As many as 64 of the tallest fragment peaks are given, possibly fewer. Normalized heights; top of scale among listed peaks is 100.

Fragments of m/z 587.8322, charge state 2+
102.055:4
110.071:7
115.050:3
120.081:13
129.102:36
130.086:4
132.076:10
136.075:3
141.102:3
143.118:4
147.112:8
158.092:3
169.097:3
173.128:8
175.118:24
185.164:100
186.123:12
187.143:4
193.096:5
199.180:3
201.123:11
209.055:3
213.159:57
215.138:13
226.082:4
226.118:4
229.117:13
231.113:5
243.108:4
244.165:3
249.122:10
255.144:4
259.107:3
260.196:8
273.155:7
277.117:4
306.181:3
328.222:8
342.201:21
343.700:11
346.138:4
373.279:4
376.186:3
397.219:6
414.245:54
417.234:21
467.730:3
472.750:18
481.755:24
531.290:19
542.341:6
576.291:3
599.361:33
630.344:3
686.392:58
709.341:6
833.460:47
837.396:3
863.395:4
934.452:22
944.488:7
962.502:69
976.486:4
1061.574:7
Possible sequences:
1. IVEFSGKPAAR	firm
PTMs: none | Share of listed intensity explained: 77% | Backbone bonds with an ion: 8 of 10 | Protein: Non-POU domain-containing octamer-binding protein (NONO, Q15233) | Taxon: Homo sapiens | Neutral mass: 1173.650 Da
Labelled peaks:
* 175.12 = y1
* 414.25 = y4
* 542.34 = y5
* 599.36 = y6
* 686.39 = y7
* 343.70 = y7^2
* 833.46 = y8
* 417.23 = y8^2
* 962.50 = y9
* 481.76 = y9^2
* 1061.57 = y10
* 531.29 = y10^2
* 213.16 = b2
* 342.20 = b3
* 158.09 = y1-17
* 397.22 = y4-17
* 944.49 = y9-18
* 472.75 = y9-18^2
* 185.16 = a2
* 141.10 = internal PA-28
* 169.10 = internal PA
* 186.12 = internal GK
* 201.12 = internal VE-28
* 229.12 = internal VE
* 249.12 = internal EF-28
* 255.14 = internal SGK-18
* 259.11 = internal EF-18
* 273.16 = internal SGK
* 277.12 = internal EF
* 376.19 = internal VEF
* 102.06 = imm. E
* 120.08 = imm. F

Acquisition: The sample was prepared from Homo sapiens. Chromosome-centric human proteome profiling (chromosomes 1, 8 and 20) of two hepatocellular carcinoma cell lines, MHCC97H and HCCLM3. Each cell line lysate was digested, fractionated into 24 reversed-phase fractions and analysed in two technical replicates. Sample conditions: run type: fraction series; strain: MHCC97H; material: cells; health: hepatocellular carcinoma; method: Q Exactive, data-dependent LC-MS/MS. Precursor fragmentation: HCD.